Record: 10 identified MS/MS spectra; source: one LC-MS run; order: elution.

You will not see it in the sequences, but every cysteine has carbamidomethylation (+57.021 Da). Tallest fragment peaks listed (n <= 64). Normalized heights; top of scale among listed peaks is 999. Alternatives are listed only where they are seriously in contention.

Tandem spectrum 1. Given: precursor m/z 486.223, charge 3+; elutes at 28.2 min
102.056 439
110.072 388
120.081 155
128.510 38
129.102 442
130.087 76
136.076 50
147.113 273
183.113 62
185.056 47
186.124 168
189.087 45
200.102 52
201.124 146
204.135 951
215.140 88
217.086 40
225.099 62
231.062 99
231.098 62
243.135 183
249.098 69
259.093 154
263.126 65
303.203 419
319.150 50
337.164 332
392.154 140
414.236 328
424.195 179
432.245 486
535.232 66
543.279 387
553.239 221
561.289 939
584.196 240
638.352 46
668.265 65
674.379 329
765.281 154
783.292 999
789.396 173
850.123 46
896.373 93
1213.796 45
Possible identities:
* AQHSEN[+0.9840]DLEEVGK (99%)
Modifications: deamidation on N6; Calculated mass: 1455.6478 Da; Bonds covered: 11 of 12; Source protein: HEAT repeat-containing protein 1 (HEATR1, Q9H583); Residues: 1879-1891; Protein's organism: Homo sapiens; Measured neutral mass: 1455.647 Da; Order taken from the database: A1-Q2
Interpreted peaks:
102.056 439 immonium E
110.072 388 immonium H
120.081 155 ?
128.510 38 ?
129.102 442 y1-H2O
130.087 76 y1-NH3
136.076 50 ?
147.113 273 y1
183.113 62 ?
185.056 47 ?
186.124 168 y2-H2O
189.087 45 ?
200.102 52 b2
201.124 146 ?
204.135 951 y2
215.140 88 int LE-CO
217.086 40 ?
225.099 62 int HS
231.062 99 int N[+0.9840]D
231.098 62 int EE-CO
243.135 183 int LE
249.098 69 ?
259.093 154 int EE
263.126 65 ?
303.203 419 y3
319.150 50 b3-H2O
337.164 332 b3
392.154 140 b7^2
414.236 328 y4-H2O
424.195 179 b4
432.245 486 y4
535.232 66 b5-H2O
543.279 387 y5-H2O
553.239 221 b5
561.289 939 y5
584.196 240 ?
638.352 46 ?
668.265 65 b6
674.379 329 y6
765.281 154 b7-H2O
783.292 999 b7
789.396 173 y7
850.123 46 ?
896.373 93 b8
1213.796 45 ?

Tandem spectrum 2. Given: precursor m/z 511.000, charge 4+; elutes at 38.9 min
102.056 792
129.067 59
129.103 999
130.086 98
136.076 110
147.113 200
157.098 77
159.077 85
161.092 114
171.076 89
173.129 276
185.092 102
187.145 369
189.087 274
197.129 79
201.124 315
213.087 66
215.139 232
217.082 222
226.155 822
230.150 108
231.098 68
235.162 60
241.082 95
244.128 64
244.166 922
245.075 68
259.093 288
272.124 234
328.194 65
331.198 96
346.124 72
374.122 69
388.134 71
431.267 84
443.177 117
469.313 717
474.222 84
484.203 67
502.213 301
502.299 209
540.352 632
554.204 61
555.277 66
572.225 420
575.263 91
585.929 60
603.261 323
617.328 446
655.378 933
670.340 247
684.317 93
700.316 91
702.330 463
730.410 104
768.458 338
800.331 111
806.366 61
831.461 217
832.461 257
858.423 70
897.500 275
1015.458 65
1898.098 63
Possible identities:
* VTKN[+0.9840]EEPSEEEIDAPKPK (90%)
Modifications: deamidation on N4; Calculated mass: 2039.9899 Da; Bonds covered: 10 of 17; Source protein: Nucleolar RNA helicase 2 (DDX21, Q9NR30); Residues: 114-131; Protein's organism: Homo sapiens; Measured neutral mass: 2039.971 Da; Order taken from the database: V1-T2, K3-E6, P7-E9, P15-K16
Interpreted peaks:
102.056 792 immonium E
129.067 59 ?
129.103 999 y1-H2O
130.086 98 y1-NH3
136.076 110 ?
147.113 200 y1
157.098 77 ?
159.077 85 ?
161.092 114 ?
171.076 89 ?
173.129 276 a2
185.092 102 ?
187.145 369 ?
189.087 274 ?
197.129 79 ?
201.124 315 b2
213.087 66 ?
215.139 232 ?
217.082 222 ?
226.155 822 y2-H2O
230.150 108 ?
231.098 68 ?
235.162 60 y4^2
241.082 95 ?
244.128 64 ?
244.166 922 y2
245.075 68 ?
259.093 288 ?
272.124 234 ?
328.194 65 y6^2
331.198 96 ?
346.124 72 int SEE
374.122 69 int N[+0.9840]EE
388.134 71 int EEE
431.267 84 ?
443.177 117 int EEPS
469.313 717 y4
474.222 84 int TKN[+0.9840]E
484.203 67 ?
502.213 301 int KN[+0.9840]EE
502.299 209 ?
540.352 632 y5
554.204 61 ?
555.277 66 b5-H2O
572.225 420 ?
575.263 91 ?
585.929 60 ?
603.261 323 ?
617.328 446 ?
655.378 933 y6
670.340 247 y12^2
684.317 93 b6-H2O
700.316 91 ?
702.330 463 b6
730.410 104 ?
768.458 338 y7
800.331 111 ?
806.366 61 ?
831.461 217 ?
832.461 257 ?
858.423 70 ?
897.500 275 y8
1015.458 65 b9
1898.098 63 ?

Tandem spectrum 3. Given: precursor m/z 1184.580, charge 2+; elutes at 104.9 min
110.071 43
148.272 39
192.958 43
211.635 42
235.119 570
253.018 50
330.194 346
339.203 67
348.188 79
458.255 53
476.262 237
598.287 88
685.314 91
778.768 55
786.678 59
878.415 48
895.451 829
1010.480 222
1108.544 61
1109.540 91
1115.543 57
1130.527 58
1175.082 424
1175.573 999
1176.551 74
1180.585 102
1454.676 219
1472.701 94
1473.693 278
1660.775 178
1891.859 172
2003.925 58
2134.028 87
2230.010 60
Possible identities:
* HPLQPEEQEVGIDPLSSYSNK selected as M+1 (90%)
Modifications: none; Calculated mass: 2366.1390 Da; Bonds covered: 9 of 20; Source protein: TBC1 domain family member 5 (TBC1D5, Q92609); Residues: 10-30; Protein's organism: Homo sapiens; Measured neutral mass: 2367.145 Da (M+1 peak); Order taken from the database: L3-Q4, P5-V10, G11-I12, P14-L15, S17-Y18, S19-K21
Interpreted peaks:
110.071 43 immonium H
148.272 39 ?
192.958 43 ?
211.635 42 ?
235.119 570 b2
253.018 50 ?
330.194 346 b3-H2O
339.203 67 int PLQ
348.188 79 y3
458.255 53 b4-H2O
476.262 237 b4
598.287 88 y5
685.314 91 y6
778.768 55 ?
786.678 59 ?
878.415 48 ?
895.451 829 y8
1010.480 222 y9
1108.544 61 ?
1109.540 91 ?
1115.543 57 y20^2
1130.527 58 ?
1175.082 424 precursor-H2O^2
1175.573 999 precursor-NH3^2
1176.551 74 ?
1180.585 102 y11
1454.676 219 b13-H2O
1472.701 94 b13
1473.693 278 b13 M+1
1660.775 178 ?
1891.859 172 ?
2003.925 58 ?
2134.028 87 ?
2230.010 60 ?

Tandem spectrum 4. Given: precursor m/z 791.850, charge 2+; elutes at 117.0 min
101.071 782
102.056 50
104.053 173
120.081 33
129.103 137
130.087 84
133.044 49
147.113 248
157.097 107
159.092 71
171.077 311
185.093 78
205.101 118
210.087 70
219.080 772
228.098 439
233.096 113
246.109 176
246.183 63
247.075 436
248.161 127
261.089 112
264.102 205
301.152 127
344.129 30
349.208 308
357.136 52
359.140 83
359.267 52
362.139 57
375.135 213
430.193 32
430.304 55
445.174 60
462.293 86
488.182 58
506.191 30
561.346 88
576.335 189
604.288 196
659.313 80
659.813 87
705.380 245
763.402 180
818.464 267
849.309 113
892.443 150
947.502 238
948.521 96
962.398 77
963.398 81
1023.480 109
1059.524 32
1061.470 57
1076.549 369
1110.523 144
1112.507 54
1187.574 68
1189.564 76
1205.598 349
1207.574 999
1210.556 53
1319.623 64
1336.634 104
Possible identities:
* DMQPSMESDMALVK selected as M+1 (90%)
Modifications: none; Calculated mass: 1580.6885 Da; Bonds covered: 11 of 13; Source protein: Microtubule-associated protein 4 (MAP4, P27816); Residues: 291-304; Protein's organism: Homo sapiens; Measured neutral mass: 1581.685 Da (M+1 peak); Order taken from the database: D1-M2, S8-D9
Interpreted peaks:
101.071 782 immonium Q
102.056 50 immonium E
104.053 173 immonium M
120.081 33 ?
129.103 137 y1-H2O
130.087 84 y1-NH3
133.044 49 ?
147.113 248 y1
157.097 107 ?
159.092 71 ?
171.077 311 ?
185.093 78 ?
205.101 118 ?
210.087 70 ?
219.080 772 a2
228.098 439 ?
233.096 113 ?
246.109 176 ?
246.183 63 y2
247.075 436 b2
248.161 127 ?
261.089 112 ?
264.102 205 ?
301.152 127 ?
344.129 30 ?
349.208 308 ?
357.136 52 ?
359.140 83 ?
359.267 52 y3
362.139 57 ?
375.135 213 b3
430.193 32 ?
430.304 55 y4
445.174 60 int PSME
462.293 86 ?
488.182 58 ?
506.191 30 ?
561.346 88 y5
576.335 189 ?
604.288 196 y11^2
659.313 80 y12-H2O^2
659.813 87 y12-NH3^2
705.380 245 ?
763.402 180 y7
818.464 267 ?
849.309 113 ?
892.443 150 y8
947.502 238 ?
948.521 96 ?
962.398 77 ?
963.398 81 ?
1023.480 109 y9
1059.524 32 ?
1061.470 57 ?
1076.549 369 ?
1110.523 144 y10
1112.507 54 ?
1187.574 68 ?
1189.564 76 y11-H2O
1205.598 349 ?
1207.574 999 y11
1210.556 53 ?
1319.623 64 ?
1336.634 104 ?

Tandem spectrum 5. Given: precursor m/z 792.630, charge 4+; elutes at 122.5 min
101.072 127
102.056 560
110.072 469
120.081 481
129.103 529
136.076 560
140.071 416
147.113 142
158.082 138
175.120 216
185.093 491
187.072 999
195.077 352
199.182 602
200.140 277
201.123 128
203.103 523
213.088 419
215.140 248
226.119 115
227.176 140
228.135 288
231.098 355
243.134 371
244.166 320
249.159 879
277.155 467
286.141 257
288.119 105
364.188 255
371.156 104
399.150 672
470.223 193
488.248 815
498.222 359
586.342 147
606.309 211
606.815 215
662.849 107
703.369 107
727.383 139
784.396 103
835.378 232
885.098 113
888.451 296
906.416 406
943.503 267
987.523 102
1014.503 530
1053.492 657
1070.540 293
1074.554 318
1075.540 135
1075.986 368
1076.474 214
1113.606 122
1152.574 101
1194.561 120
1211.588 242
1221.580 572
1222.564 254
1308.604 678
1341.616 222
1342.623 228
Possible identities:
* ETGEVVDCHLSDMLQQLHSVNASKPSER selected as M+1 (90%)
Modifications: only the fixed ones; Calculated mass: 3165.4819 Da; Bonds covered: 11 of 27; Source protein: Serine/threonine-protein kinase PLK1 (PLK1, P53350); Residues: 365-392; Protein's organism: Homo sapiens; Measured neutral mass: 3166.491 Da (M+1 peak); Order taken from the database: E1-T2, E4-H9, L10-Q16, N21-A22, S23-K24, P25-E27
Interpreted peaks:
101.072 127 immonium Q
102.056 560 a1
110.072 469 immonium H
120.081 481 ?
129.103 529 ?
136.076 560 ?
140.071 416 ?
147.113 142 ?
158.082 138 ?
175.120 216 y1
185.093 491 ?
187.072 999 ?
195.077 352 ?
199.182 602 ?
200.140 277 ?
201.123 128 ?
203.103 523 a2
213.088 419 b2-H2O
215.140 248 ?
226.119 115 ?
227.176 140 ?
228.135 288 ?
231.098 355 b2
243.134 371 ?
244.166 320 ?
249.159 879 ?
277.155 467 ?
286.141 257 int GEV
288.119 105 b3
364.188 255 ?
371.156 104 ?
399.150 672 b4-H2O
470.223 193 ?
488.248 815 y4
498.222 359 b5-H2O
586.342 147 ?
606.309 211 y11^2
606.815 215 y11^2 M+1
662.849 107 y12^2
703.369 107 y6
727.383 139 ?
784.396 103 ?
835.378 232 ?
885.098 113 ?
888.451 296 y8
906.416 406 ?
943.503 267 ?
987.523 102 y9
1014.503 530 ?
1053.492 657 ?
1070.540 293 y19^2
1074.554 318 y10
1075.540 135 ?
1075.986 368 ?
1076.474 214 ?
1113.606 122 ?
1152.574 101 ?
1194.561 120 ?
1211.588 242 ?
1221.580 572 ?
1222.564 254 ?
1308.604 678 ?
1341.616 222 ?
1342.623 228 ?

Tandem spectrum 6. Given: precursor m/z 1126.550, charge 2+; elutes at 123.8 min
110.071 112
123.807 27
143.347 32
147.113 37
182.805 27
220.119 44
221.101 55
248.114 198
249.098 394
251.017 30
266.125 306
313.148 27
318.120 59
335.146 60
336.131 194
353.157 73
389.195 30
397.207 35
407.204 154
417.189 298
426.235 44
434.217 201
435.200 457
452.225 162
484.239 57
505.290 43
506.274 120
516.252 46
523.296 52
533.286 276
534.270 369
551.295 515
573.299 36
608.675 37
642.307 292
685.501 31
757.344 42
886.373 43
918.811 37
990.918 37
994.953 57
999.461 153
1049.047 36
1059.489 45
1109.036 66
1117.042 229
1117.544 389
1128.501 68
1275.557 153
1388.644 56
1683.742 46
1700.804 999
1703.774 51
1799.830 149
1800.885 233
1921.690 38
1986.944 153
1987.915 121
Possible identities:
* QHSVVPSQIFELEDGTSSYK selected as M+1 (90%)
Modifications: none; Calculated mass: 2250.0804 Da; Bonds covered: 14 of 19; Source protein: Heterogeneous nuclear ribonucleoprotein L-like (HNRNPLL, Q8WVV9); Residues: 409-428; Protein's organism: Homo sapiens; Measured neutral mass: 2251.085 Da (M+1 peak); Order taken from the database: Q1-H2, P6-Q8, G15-T16, S18-Y19
Interpreted peaks:
110.071 112 immonium H
123.807 27 ?
143.347 32 ?
147.113 37 y1
182.805 27 ?
220.119 44 ?
221.101 55 ?
248.114 198 b2-H2O
249.098 394 b2-NH3
251.017 30 ?
266.125 306 b2
313.148 27 int PSQ
318.120 59 ?
335.146 60 b3-H2O
336.131 194 b3-NH3
353.157 73 b3
389.195 30 ?
397.207 35 y3
407.204 154 ?
417.189 298 ?
426.235 44 int PSQI
434.217 201 b4-H2O
435.200 457 b4-NH3
452.225 162 b4
484.239 57 y4
505.290 43 ?
506.274 120 ?
516.252 46 ?
523.296 52 a5
533.286 276 b5-H2O
534.270 369 b5-NH3
551.295 515 b5
573.299 36 int PSQIF
608.675 37 ?
642.307 292 y6
685.501 31 ?
757.344 42 y7
886.373 43 y8
918.811 37 ?
990.918 37 ?
994.953 57 ?
999.461 153 y9
1049.047 36 ?
1059.489 45 ?
1109.036 66 ?
1117.042 229 precursor-H2O^2
1117.544 389 precursor-NH3^2
1128.501 68 y10
1275.557 153 y11
1388.644 56 y12
1683.742 46 y15-NH3
1700.804 999 y15
1703.774 51 ?
1799.830 149 ?
1800.885 233 ?
1921.690 38 ?
1986.944 153 ?
1987.915 121 ?

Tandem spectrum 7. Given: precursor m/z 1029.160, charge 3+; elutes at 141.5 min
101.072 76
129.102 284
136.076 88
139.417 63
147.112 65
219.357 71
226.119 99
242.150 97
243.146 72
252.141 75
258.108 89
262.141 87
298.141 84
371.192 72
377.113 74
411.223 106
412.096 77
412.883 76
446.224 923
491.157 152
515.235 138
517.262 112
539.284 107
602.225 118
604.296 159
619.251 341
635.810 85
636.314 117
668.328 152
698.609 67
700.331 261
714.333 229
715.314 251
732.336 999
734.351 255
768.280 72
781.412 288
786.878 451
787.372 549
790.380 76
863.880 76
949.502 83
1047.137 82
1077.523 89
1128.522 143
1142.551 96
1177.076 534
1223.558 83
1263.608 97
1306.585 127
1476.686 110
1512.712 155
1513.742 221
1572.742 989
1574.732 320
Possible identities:
* CSENKLPAELQELPGLSHQYWSAPSDK selected as M+1 (90%)
Modifications: only the fixed ones; Calculated mass: 3083.4658 Da; Bonds covered: 15 of 26; Source protein: DNA repair nuclease/redox regulator APEX1 (APEX1, P27695); Residues: 99-125; Protein's organism: Homo sapiens; Measured neutral mass: 3084.458 Da (M+1 peak); Order taken from the database: C1-E3, P7-E9, P14-Y20, P24-S25
Interpreted peaks:
101.072 76 immonium Q
129.102 284 y1-H2O
136.076 88 immonium Y
139.417 63 ?
147.112 65 y1
219.357 71 ?
226.119 99 ?
242.150 97 int LQ
243.146 72 int NK
252.141 75 ?
258.108 89 int QE
262.141 87 y2
298.141 84 int PAE
371.192 72 int ELQ
377.113 74 b3
411.223 106 int LPAE
412.096 77 ?
412.883 76 ?
446.224 923 y4
491.157 152 b4
515.235 138 b9^2
517.262 112 y5
539.284 107 int PAELQ
602.225 118 b5-NH3
604.296 159 y6
619.251 341 b5
635.810 85 b11^2
636.314 117 b11^2 M+1
668.328 152 int PAELQE
698.609 67 ?
700.331 261 b12^2
714.333 229 b6-H2O
715.314 251 b6-NH3
732.336 999 b6
734.351 255 ?
768.280 72 ?
781.412 288 ?
786.878 451 y14^2
787.372 549 ?
790.380 76 y7
863.880 76 ?
949.502 83 ?
1047.137 82 ?
1077.523 89 ?
1128.522 143 ?
1142.551 96 b10
1177.076 534 y21^2
1223.558 83 ?
1263.608 97 ?
1306.585 127 ?
1476.686 110 ?
1512.712 155 ?
1513.742 221 ?
1572.742 989 y14
1574.732 320 ?

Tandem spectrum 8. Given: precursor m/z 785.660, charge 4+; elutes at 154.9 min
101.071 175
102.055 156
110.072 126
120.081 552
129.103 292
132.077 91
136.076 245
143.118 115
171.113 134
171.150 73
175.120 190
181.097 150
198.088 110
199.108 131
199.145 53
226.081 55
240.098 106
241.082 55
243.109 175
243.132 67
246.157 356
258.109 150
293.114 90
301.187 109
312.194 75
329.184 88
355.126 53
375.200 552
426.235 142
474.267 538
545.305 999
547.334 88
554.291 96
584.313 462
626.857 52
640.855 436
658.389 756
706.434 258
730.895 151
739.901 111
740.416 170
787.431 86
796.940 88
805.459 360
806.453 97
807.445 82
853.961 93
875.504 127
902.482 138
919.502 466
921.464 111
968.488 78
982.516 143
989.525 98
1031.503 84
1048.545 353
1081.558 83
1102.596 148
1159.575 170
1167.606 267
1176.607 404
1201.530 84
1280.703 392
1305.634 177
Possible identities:
* KAPLHNLTYELPTLN[+0.9840]QEQENFLAVEAR (90%)
* KAPLHNLTYELPTLNQ[+0.9840]EQENFLAVEAR (5%)
Modifications: deamidation on N15; Calculated mass: 3138.5986 Da; Bonds covered: 16 of 26; Source protein: Mis18-binding protein 1 (MIS18BP1, Q6P0N0); Residues: 211-237; Protein's organism: Homo sapiens; Measured neutral mass: 3138.611 Da; Order taken from the database: K1-H5, N6-T8, Y9-E10, P12-T13, L14-N15, Q16-E17
Interpreted peaks (top candidate):
101.071 175 immonium Q
102.055 156 immonium E
110.072 126 immonium H
120.081 552 immonium F
129.103 292 ?
132.077 91 ?
136.076 245 immonium Y
143.118 115 int AV-CO
171.113 134 int AV
171.150 73 ?
175.120 190 y1
181.097 150 int PT-H2O
198.088 110 ?
199.108 131 int PT
199.145 53 ?
226.081 55 ?
240.098 106 int QE-H2O
241.082 55 ?
243.109 175 ?
243.132 67 ?
246.157 356 y2
258.109 150 int QE
293.114 90 int YE
301.187 109 ?
312.194 75 int LPT
329.184 88 int NLT
355.126 53 ?
375.200 552 y3
426.235 142 ?
474.267 538 y4
545.305 999 y5
547.334 88 b5
554.291 96 ?
584.313 462 b10^2
626.857 52 ?
640.855 436 b11^2
658.389 756 y6
706.434 258 ?
730.895 151 b13-H2O^2
739.901 111 b13^2
740.416 170 ?
787.431 86 ?
796.940 88 ?
805.459 360 y7
806.453 97 ?
807.445 82 ?
853.961 93 b15^2
875.504 127 b8
902.482 138 y8-NH3
919.502 466 y8
921.464 111 y16-H2O^2
968.488 78 ?
982.516 143 b17^2
989.525 98 ?
1031.503 84 ?
1048.545 353 y9
1081.558 83 ?
1102.596 148 ?
1159.575 170 y10-NH3
1167.606 267 ?
1176.607 404 y10
1201.530 84 ?
1280.703 392 b11
1305.634 177 ?

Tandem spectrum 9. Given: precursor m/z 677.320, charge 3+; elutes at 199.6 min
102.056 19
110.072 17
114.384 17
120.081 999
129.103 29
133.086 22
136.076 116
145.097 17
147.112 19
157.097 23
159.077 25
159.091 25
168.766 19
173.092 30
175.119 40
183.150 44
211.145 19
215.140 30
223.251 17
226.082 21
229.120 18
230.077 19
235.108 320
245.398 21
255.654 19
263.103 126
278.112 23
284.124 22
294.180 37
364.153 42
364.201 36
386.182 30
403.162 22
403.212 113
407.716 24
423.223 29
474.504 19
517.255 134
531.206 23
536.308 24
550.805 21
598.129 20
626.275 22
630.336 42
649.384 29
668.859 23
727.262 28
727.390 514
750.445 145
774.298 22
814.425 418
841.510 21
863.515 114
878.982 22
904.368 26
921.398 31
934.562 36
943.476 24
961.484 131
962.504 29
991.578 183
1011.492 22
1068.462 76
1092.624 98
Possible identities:
* ATENDIYNFFSPLNPMR selected as M+1 (90%)
Modifications: none; Calculated mass: 2027.9411 Da; Bonds covered: 10 of 16; Source protein: Heterogeneous nuclear ribonucleoprotein H2 (HNRNPH2, P55795); Residues: 300-316; Protein's organism: Homo sapiens; Measured neutral mass: 2028.938 Da (M+1 peak); Order taken from the database: A1-T2, E3-D5, I6-N8, P15-M16
Interpreted peaks:
102.056 19 immonium E
110.072 17 ?
114.384 17 ?
120.081 999 immonium F
129.103 29 ?
133.086 22 ?
136.076 116 immonium Y
145.097 17 a2
147.112 19 ?
157.097 23 ?
159.077 25 ?
159.091 25 ?
168.766 19 ?
173.092 30 b2
175.119 40 y1
183.150 44 int PL-CO
211.145 19 int PL
215.140 30 ?
223.251 17 ?
226.082 21 ?
229.120 18 int DI
230.077 19 int ND
235.108 320 int FS
245.398 21 ?
255.654 19 ?
263.103 126 ?
278.112 23 int YN
284.124 22 b3-H2O
294.180 37 ?
364.153 42 ?
364.201 36 y6^2
386.182 30 y3-NH3
403.162 22 ?
403.212 113 y3
407.716 24 y7^2
423.223 29 ?
474.504 19 ?
517.255 134 y4
531.206 23 b5
536.308 24 ?
550.805 21 ?
598.129 20 ?
626.275 22 b6-H2O
630.336 42 y5
649.384 29 ?
668.859 23 ?
727.262 28 ?
727.390 514 y6
750.445 145 ?
774.298 22 ?
814.425 418 y7
841.510 21 ?
863.515 114 ?
878.982 22 ?
904.368 26 b8-NH3
921.398 31 b8
934.562 36 ?
943.476 24 y8-H2O
961.484 131 y8
962.504 29 ?
991.578 183 ?
1011.492 22 ?
1068.462 76 b9
1092.624 98 ?

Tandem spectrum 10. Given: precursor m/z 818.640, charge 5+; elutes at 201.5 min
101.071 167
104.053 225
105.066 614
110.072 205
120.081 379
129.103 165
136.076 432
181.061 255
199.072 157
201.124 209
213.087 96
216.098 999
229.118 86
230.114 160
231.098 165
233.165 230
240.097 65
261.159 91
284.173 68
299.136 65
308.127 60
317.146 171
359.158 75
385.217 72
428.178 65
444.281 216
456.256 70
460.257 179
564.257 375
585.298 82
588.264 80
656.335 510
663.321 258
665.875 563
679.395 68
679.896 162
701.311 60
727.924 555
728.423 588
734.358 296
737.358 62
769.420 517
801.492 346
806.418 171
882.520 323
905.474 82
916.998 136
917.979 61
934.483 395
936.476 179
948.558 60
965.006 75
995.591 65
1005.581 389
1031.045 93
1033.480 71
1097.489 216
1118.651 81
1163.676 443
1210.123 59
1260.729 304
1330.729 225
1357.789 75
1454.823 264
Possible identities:
* SQTEQTQPLSLSLKPDPLAHLSMMPPPPALLLAEATHK selected as M+1 (90%)
Modifications: none; Calculated mass: 4087.1486 Da; Bonds covered: 13 of 37; Source protein: Transcription factor 7-like 2 (TCF7L2, Q9NQB0); Residues: 526-563; Protein's organism: Homo sapiens; Measured neutral mass: 4088.164 Da (M+1 peak); Order taken from the database: S1-Q2, E4-M24, P28-A29, H37-K38
Interpreted peaks:
101.071 167 immonium Q
104.053 225 immonium M
105.066 614 ?
110.072 205 immonium H
120.081 379 ?
129.103 165 y1-H2O
136.076 432 ?
181.061 255 ?
199.072 157 b2-NH3
201.124 209 ?
213.087 96 ?
216.098 999 b2
229.118 86 ?
230.114 160 ?
231.098 165 ?
233.165 230 ?
240.097 65 ?
261.159 91 ?
284.173 68 y2
299.136 65 b3-H2O
308.127 60 ?
317.146 171 b3
359.158 75 int QTE
385.217 72 y3
428.178 65 b4-H2O
444.281 216 ?
456.256 70 y4
460.257 179 int PPPPA
564.257 375 ?
585.298 82 y5
588.264 80 ?
656.335 510 y6
663.321 258 ?
665.875 563 ?
679.395 68 y13^2
679.896 162 y13^2 M+1
701.311 60 ?
727.924 555 y14^2
728.423 588 y14^2 M+1
734.358 296 ?
737.358 62 ?
769.420 517 y7
801.492 346 ?
806.418 171 ?
882.520 323 ?
905.474 82 ?
916.998 136 ?
917.979 61 ?
934.483 395 ?
936.476 179 ?
948.558 60 ?
965.006 75 ?
995.591 65 y9
1005.581 389 ?
1031.045 93 ?
1033.480 71 ?
1097.489 216 ?
1118.651 81 ?
1163.676 443 y11
1210.123 59 ?
1260.729 304 y12
1330.729 225 ?
1357.789 75 y13
1454.823 264 y14

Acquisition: The sample derives from Homo sapiens. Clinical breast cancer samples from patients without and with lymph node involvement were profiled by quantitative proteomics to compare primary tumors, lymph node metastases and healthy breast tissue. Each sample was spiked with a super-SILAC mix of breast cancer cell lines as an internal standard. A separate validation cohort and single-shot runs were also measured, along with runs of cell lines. Recorded for this sample: material: cell line. Digested with trypsin. Fragmentation = HCD.